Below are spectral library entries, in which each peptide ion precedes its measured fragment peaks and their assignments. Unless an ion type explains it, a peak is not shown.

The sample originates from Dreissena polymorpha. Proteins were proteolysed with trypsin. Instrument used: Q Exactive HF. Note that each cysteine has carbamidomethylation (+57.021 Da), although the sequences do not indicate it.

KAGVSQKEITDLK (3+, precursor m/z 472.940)
-----
101.0711 [0.04] (Q immonium);
101.1075 [0.03] (a_1);
120.0808 [0.04] (b_3-H2O(2+));
129.1023 [1.00] (y_1-H2O);
130.0866 [0.24] (y_1-NH3);
147.1128 [0.43] (y_1);
183.1136 [0.03] (b_2-NH3);
240.1345 [0.12] (b_3-NH3);
242.1871 [0.08] (y_2-H2O);
260.1969 [0.46] (y_2);
330.1657 [0.03] (int(ITD));
356.2299 [0.04] (b_4);
375.2242 [0.04] (y_3);
476.2737 [0.07] (y_4);
554.2983 [0.03] (b_6-NH3);
571.3173 [0.03] (b_6);
589.3563 [0.12] (y_5);
644.8536 [0.03] (y_12(2+));
700.3832 [0.04] (y_6-H2O);
718.4000 [0.13] (y_6);
846.4982 [0.05] (y_7)
-----
Reliability: 0.99

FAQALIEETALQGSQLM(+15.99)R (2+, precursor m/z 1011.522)
-----
175.1188 [0.20] (y_1);
185.1288 [0.10] (int(AL));
191.1179 [0.14] (a_2);
200.1035 [0.28] (int(AQ));
219.1129 [0.22] (b_2);
271.1396 [0.24] (int(AQA));
298.2120 [0.09] (int(ALI));
313.1878 [0.18] (int(QAL));
322.1542 [0.08] (y_2);
347.1711 [0.64] (b_3);
371.2383 [0.08] (y_3-CH4SO);
384.2235 [0.12] (int(AQAL));
390.2109 [0.08] (a_4);
418.2083 [0.59] (b_4);
435.2366 [0.11] (y_3);
503.2986 [0.22] (a_5);
514.2676 [0.13] (b_5-NH3);
531.2921 [0.41] (b_5);
563.2986 [0.09] (y_4);
586.3297 [0.07] (y_5-CH4SO);
643.3522 [0.45] (y_6-CH4SO);
650.3293 [0.07] (y_5);
707.3500 [0.53] (y_6);
771.4099 [0.34] (y_7-CH4SO);
835.4086 [0.36] (y_7);
884.4942 [0.42] (y_8-CH4SO);
948.4915 [0.32] (y_8);
955.5329 [0.33] (y_9-CH4SO);
985.4952 [0.07] (b_9-H2O);
1019.5292 [0.23] (y_9);
1056.5776 [0.44] (y_10-CH4SO);
1120.5767 [0.34] (y_10);
1185.6219 [0.40] (y_11-CH4SO);
1249.6179 [0.28] (y_11);
1314.6654 [1.00] (y_12-CH4SO);
1360.6495 [0.08] (y_12-H2O);
1361.6344 [0.07] (y_12-NH3);
1378.6625 [0.61] (y_12);
1427.7455 [0.70] (y_13-CH4SO);
1491.7485 [0.44] (y_13);
1540.8312 [0.27] (y_14-CH4SO);
1611.8638 [0.15] (y_15-CH4SO);
1675.8584 [0.09] (y_15)
-----
Reliability: 0.99